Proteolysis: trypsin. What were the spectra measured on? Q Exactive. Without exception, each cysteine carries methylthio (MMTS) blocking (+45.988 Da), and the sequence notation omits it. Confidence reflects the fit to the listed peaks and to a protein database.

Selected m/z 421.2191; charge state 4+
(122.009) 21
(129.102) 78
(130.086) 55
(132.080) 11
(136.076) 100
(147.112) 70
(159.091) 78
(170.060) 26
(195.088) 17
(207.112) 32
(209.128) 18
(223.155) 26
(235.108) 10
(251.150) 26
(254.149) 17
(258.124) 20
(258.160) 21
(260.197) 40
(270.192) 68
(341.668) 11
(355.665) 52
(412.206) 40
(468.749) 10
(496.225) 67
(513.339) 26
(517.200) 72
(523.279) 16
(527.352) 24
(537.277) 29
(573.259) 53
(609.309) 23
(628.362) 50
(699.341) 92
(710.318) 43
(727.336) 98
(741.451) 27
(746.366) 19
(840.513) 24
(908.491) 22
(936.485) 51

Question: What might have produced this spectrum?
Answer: RLPCGHILHLSCLK
Probability: 0.99

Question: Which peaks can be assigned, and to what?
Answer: y1-H2O (129.102) | y1-NH3 (130.086) | y1 (147.112) | y2 (260.197) | b2 (270.192) | b6++ (355.665) | b7++ (412.206) | b8++ (468.749) | y4 (496.225) | b9++ (537.277) | b5 (573.259) | y5 (609.309) | b6 (710.318) | y6 (746.366) | a8 (908.491) | b8 (936.485)

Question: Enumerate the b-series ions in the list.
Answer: b2, b5, b6, b7, b8 and b9.